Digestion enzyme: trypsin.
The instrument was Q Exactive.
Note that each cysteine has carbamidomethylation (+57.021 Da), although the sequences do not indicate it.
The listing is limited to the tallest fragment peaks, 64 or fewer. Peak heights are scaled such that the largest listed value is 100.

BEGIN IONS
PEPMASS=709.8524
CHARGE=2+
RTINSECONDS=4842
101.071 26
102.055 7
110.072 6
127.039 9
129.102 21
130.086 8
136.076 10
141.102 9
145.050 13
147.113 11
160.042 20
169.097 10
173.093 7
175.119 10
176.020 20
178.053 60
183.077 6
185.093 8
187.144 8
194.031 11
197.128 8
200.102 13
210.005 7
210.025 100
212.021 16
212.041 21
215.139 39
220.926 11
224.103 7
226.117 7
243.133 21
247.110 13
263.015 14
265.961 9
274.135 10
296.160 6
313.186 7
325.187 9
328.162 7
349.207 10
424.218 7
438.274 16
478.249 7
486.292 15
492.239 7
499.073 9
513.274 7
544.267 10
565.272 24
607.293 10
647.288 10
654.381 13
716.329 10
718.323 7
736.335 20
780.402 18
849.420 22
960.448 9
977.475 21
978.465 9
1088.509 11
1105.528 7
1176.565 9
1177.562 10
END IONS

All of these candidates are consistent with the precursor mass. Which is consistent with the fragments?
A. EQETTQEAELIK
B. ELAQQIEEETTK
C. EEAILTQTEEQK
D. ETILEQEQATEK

Option B.

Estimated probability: 0.99
Assignments: 147.11 [y1 +K]; 349.21 [y3 +TT]; 478.25 [y4 +E]; 607.29 [y5 +E]; 736.34 [y6 +E]; 849.42 [y7 +I]; 977.48 [y8 +Q]; 1105.53 [y9 +Q]; 1176.57 [y10 +A]; 243.13 [b2 +EL]; 129.10 [y1-18]; 130.09 [y1-17]; 718.32 [y6-18]; 960.45 [y8-17]; 1088.51 [y9-17]; 544.27 [y9-18(2+)]; 296.16 [b3-18]; 424.22 [b4-18]; 102.06 [a1]; 215.14 [a2]; 313.19 [int(LAQ)]; 328.16 [int(AQQ)]; 101.07 [imm Q]; 1177.56 [y10 M+1]